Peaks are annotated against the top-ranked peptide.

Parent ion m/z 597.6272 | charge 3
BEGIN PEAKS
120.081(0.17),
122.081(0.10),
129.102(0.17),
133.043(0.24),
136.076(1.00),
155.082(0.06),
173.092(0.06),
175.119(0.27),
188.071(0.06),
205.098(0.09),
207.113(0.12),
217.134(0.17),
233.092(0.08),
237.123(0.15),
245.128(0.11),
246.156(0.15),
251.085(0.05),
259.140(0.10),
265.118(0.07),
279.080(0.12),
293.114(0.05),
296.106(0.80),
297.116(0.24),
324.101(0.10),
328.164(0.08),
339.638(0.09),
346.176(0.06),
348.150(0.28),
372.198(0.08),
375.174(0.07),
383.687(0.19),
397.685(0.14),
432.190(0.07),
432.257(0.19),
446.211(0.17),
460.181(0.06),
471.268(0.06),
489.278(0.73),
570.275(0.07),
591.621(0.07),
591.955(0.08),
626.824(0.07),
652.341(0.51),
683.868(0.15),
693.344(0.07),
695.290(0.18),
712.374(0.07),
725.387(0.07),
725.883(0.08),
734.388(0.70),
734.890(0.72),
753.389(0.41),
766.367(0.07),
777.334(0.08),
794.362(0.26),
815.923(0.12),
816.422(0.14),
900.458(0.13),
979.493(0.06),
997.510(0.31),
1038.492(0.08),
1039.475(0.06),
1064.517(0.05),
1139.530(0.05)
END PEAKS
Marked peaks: y1 = 175.119, y4 = 432.257, y5 = 489.278, y6 = 652.341, y7 = 753.389, y8 = 900.458, y9 = 997.510, y12++ = 683.868, y13++ = 734.388, y14++ = 815.923, b2 = 324.101, b5 = 695.290, b5++ = 348.150, b6 = 794.362, b6++ = 397.685, b7++ = 446.211, b8 = 1038.492, b9 = 1139.530, y2-NH3 = 259.140, y5-H2O = 471.268, y9-H2O = 979.493, y13-H2O++ = 725.387, y13-NH3++ = 725.883, b5-NH3++ = 339.638, b6-NH3 = 777.334, a1 = 133.043, a2 = 296.106, a6 = 766.367, precursor-H2O+++ = 591.621, precursor-NH3+++ = 591.955, int. PF-CO = 217.134, int. YT-CO = 237.123, int. PF = 245.128, int. YT = 265.118, int. PFT-H2O = 328.164, int. PFT = 346.176, int. TNR = 372.198, F immonium = 120.081, Y immonium = 136.076, y13++ iso1 = 734.890, y14++ iso1 = 816.422
Potential peptides: {"C(cam)YTNRVPFTYGGVTR": "very high, 99%"}
PTMs: carbamidomethylation on C1
Monoisotopic mass: 1789.8570 Da
Precursor mass error: +1.6 ppm
Matched intensity: 81%
Bond coverage: 11 of 14
Source protein: Joining chain of multimeric IgA and IgM (AK6, A0ABI7X8W1)
Order not shown by the fragments: N4-R5, G12-T14

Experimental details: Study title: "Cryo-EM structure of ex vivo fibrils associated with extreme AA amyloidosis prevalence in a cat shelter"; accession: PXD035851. The sample analysed here came from Felis catus. Proteolysis: trypsin. For these measurements the instrument was Q Exactive and fragmentation was done by HCD.